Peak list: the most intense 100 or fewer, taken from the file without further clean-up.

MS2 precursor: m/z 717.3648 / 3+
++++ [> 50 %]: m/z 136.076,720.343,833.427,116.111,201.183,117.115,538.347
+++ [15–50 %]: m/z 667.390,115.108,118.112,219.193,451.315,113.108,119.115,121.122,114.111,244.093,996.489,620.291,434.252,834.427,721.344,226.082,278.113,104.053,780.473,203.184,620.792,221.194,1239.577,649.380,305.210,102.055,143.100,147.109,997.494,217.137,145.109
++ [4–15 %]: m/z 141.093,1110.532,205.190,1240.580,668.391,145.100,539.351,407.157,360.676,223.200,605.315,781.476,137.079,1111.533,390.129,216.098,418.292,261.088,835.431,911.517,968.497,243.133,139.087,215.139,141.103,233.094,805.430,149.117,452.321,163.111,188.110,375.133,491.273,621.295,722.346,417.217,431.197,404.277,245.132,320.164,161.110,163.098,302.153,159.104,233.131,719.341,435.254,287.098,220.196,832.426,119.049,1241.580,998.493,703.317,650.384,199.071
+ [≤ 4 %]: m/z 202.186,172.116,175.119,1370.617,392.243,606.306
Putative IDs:
#1 (itraq8)-EGNDLYNEMIESK(itraq8) (99%)
Modified residues: an iTRAQ 8-plex tag on the N-terminus and an iTRAQ 8-plex tag on K13
Chemical formula: C78[13C]14H148N22[15N]2O32S
Theoretical neutral mass: 2149.0823 Da
Share of listed intensity explained: 75%
Bonds covered: 12 of 12
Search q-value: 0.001
From protein: ATP synthase subunit beta (atpD, B0JFM7)
Location: 197-209
Observed mass: 2149.073 Da
Residues the ladder does not order: none
Identified fragments: 451.32 -> y1; 538.35 -> y2; 667.39 -> y3; 780.47 -> y4; 911.52 -> y5; 434.25 -> b1; 491.27 -> b2; 605.32 -> b3; 720.34 -> b4; 833.43 -> b5; 996.49 -> b6; 1110.53 -> b7; 1239.58 -> b8; 1370.62 -> b9; 649.38 -> y3-H2O; 703.32 -> b4-NH3; 805.43 -> a5; 968.50 -> a6; 215.14 -> int IE-CO; 216.10 -> int NE-CO; 217.14 -> int MI-CO; 226.08 -> int NE-H2O; 233.09 -> int EM-CO; 243.13 -> int IE; 244.09 -> int NE; 245.13 -> int MI; 261.09 -> int EM; 278.11 -> int YN; 287.10 -> int GND; 375.13 -> int NEM; 407.16 -> int YNE; 102.06 -> imm. E; 104.05 -> imm. M; 136.08 -> imm. Y; 305.21 -> cleaved tag; 113.11 -> reporter; 114.11 -> reporter; 115.11 -> reporter; 116.11 -> reporter; 117.12 -> reporter; 118.11 -> reporter; 119.12 -> reporter; 121.12 -> reporter; 137.08 -> imm. Y isotope; 435.25 -> b1 isotope; 452.32 -> y1 isotope; 539.35 -> y2 isotope; 650.38 -> y3-H2O isotope; 668.39 -> y3 isotope; 721.34 -> b4 isotope; 722.35 -> b4 2nd isotope; 781.48 -> y4 isotope; 834.43 -> b5 isotope; 835.43 -> b5 2nd isotope; 997.49 -> b6 isotope; 998.49 -> b6 2nd isotope; 1111.53 -> b7 isotope; 1240.58 -> b8 isotope; 1241.58 -> b8 2nd isotope

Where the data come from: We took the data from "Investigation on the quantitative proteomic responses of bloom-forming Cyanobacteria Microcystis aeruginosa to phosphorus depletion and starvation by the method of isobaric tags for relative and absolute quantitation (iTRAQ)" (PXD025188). Source organism: Microcystis aeruginosa. Cleaved with trypsin. Spectra were acquired by HCD fragmentation; the instrument was Q Exactive HF.